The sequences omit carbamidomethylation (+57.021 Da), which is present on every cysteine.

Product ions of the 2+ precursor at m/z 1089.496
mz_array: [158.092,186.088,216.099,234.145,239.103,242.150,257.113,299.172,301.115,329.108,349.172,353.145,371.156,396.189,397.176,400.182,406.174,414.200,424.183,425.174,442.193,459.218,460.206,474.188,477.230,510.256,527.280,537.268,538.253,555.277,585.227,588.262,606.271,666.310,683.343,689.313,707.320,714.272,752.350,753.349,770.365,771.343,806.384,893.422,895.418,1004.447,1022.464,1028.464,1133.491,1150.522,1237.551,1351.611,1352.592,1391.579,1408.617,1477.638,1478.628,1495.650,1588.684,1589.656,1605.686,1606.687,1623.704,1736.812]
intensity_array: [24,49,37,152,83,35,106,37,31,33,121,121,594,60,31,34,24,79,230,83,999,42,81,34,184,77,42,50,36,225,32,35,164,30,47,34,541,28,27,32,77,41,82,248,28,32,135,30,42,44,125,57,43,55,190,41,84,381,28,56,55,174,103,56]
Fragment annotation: no ion series assigned
Best match: none found
Measured neutral mass: 2176.977 Da

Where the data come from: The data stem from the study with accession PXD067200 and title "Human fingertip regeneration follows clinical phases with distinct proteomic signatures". The sample was prepared from Homo sapiens. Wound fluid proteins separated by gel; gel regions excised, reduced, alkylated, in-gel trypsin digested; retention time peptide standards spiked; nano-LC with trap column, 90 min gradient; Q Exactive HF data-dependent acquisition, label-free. Conditions of this sample: material: wound fluid; clinical group: fingertip amputation wound; treatment: silicone finger cap. The proteins underwent trypsin digestion. The experiment used Q Exactive HF as its mass spectrometer.